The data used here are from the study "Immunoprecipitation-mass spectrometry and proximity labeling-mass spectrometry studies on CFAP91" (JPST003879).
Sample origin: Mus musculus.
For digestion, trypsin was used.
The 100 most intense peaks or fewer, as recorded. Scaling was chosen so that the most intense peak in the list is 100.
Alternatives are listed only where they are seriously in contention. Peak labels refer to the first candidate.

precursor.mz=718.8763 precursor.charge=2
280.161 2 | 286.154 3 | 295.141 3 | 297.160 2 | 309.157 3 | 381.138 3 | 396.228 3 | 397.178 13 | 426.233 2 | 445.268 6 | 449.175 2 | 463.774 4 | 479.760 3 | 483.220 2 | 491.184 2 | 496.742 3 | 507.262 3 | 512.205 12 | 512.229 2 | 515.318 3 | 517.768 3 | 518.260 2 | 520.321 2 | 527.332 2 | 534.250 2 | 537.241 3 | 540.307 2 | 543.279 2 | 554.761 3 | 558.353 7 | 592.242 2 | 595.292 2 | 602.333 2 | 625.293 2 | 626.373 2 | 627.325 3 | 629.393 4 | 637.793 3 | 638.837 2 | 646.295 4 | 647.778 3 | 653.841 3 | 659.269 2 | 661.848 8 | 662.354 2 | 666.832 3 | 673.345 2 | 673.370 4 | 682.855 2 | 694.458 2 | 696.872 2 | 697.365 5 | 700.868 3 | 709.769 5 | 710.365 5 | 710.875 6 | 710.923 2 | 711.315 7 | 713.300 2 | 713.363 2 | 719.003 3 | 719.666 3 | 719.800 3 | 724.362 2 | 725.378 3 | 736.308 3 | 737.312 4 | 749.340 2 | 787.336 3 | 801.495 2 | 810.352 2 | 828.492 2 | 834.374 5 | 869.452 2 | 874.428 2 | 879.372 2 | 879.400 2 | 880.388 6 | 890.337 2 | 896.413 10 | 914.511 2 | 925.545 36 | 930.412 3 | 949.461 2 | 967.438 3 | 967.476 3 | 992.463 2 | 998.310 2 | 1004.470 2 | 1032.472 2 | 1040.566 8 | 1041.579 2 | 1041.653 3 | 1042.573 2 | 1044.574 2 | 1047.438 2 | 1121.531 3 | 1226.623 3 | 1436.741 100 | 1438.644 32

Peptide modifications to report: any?
Yes. Present: carbamidomethylation on the N-terminus.

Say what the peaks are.
b4 at 397.178; y5 at 445.268; b5 at 512.205; y6 at 558.353; b6-NH3 at 592.242; y7 at 629.393; y14 2+ at 661.848; y14 2+ 13C at 662.354; precursor-NH3 2+ at 710.365; b7 at 737.312; y9 at 828.492; b9 at 879.400; y10 at 925.545; b10 at 992.463; b11-NH3 at 1032.472; y11 at 1040.566; precursor at 1436.741

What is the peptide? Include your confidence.
1. [+57.0215]-GPGQDPQAALGALGK [0.90]